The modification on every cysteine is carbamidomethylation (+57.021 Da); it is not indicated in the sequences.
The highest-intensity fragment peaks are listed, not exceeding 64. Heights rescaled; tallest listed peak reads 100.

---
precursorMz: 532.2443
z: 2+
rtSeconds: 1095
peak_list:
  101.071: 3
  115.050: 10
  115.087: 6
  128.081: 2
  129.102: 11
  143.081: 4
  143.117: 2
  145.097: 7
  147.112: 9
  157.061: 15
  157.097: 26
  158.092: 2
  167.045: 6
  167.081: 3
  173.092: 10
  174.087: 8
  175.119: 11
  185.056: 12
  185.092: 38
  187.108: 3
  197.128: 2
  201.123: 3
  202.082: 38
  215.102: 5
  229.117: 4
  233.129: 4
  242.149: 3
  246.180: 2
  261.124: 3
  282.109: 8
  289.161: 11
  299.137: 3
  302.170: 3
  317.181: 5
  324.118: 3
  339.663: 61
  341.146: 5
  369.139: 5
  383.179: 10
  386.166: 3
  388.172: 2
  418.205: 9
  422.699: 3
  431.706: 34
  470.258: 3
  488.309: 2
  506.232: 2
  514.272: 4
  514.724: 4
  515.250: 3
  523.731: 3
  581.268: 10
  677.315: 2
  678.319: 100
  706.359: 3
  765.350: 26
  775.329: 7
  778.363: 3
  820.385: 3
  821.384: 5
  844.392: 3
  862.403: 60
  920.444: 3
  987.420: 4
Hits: {"SNPSPYEGGR": 0.99}
Modifications: none
Calculated monoisotopic mass: 1062.4730 Da
Mass error: +0.9 ppm
Residues the ladder does not order: S1-N2
Identified fragments:
115.050	internal GG
157.097	internal PS-CO
158.092	y1-NH3
167.081	internal PS-H2O
174.087	a2
175.119	y1
185.056	b2-NH3
185.092	internal PS
202.082	b2
233.129	internal PY-CO
261.124	internal PY
282.109	b3-NH3
289.161	y3
299.137	b3
339.663	y6++
369.139	b4-NH3
383.179	y7++
386.166	b4
418.205	y4
422.699	y8-H2O++
431.706	y8++
523.731	p-NH3++
581.268	y5
678.319	y6
765.350	y7
775.329	b7
844.392	y8-H2O
862.403	y8

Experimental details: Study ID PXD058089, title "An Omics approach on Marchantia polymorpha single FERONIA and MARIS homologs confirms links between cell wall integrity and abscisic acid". In terms of species, the sample is from Marchantia polymorpha. Sample details: run type: fraction series; material: thallus with rhizoids; pooled conditions: Tak-1, Tak-2, Mpfer-1, Mpmri-1; extract: strong cation exchange fractionation; fraction: SCX fraction 5. The digestion used trypsin. The instrument in this experiment was Q Exactive Plus; ions were fragmented by HCD.